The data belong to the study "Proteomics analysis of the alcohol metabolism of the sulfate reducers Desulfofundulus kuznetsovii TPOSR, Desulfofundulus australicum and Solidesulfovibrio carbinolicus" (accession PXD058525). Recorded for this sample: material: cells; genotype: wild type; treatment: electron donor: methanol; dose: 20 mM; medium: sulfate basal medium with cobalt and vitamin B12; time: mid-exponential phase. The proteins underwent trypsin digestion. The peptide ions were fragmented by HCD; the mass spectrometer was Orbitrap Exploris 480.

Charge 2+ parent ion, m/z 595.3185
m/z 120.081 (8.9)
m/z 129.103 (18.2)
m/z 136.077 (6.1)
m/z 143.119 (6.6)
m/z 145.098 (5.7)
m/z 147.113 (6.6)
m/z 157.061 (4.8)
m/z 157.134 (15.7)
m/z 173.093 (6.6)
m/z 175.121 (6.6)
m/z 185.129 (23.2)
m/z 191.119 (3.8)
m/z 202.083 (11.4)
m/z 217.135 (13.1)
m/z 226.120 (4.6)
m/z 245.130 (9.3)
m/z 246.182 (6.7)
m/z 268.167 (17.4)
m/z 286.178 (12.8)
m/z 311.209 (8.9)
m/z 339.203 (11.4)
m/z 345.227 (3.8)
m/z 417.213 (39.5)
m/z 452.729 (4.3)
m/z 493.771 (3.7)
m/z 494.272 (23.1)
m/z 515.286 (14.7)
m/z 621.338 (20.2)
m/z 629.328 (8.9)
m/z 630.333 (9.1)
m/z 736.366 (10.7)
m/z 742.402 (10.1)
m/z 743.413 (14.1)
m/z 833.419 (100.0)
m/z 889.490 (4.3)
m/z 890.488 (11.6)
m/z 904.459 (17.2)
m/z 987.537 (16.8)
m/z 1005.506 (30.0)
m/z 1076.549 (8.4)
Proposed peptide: LATAPDFEAVR, 99%
Chemical formula: C53H84N14O17
Monoisotopic mass: 1188.6139 Da
Share of listed intensity explained: 61%
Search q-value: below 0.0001
Protein: N-acetyltransferase domain-containing protein (C3Y92_15895, A0A4V0YR56)
Order taken from the database: F7-E8, A9-V10
Assigned peaks:
120.081	imm(F)
145.098	internal AT-CO
157.134	a(2)
173.093	internal AT
175.121	y(1)
185.129	b(2)
268.167	b(3)-H2O
286.178	b(3)
339.203	b(4)-H2O
345.227	y(3)
417.213	y(7) 2+
452.729	y(8) 2+
621.338	y(5)
736.366	y(6)
833.419	y(7)
904.459	y(8)
1005.506	y(9)
1076.549	y(10)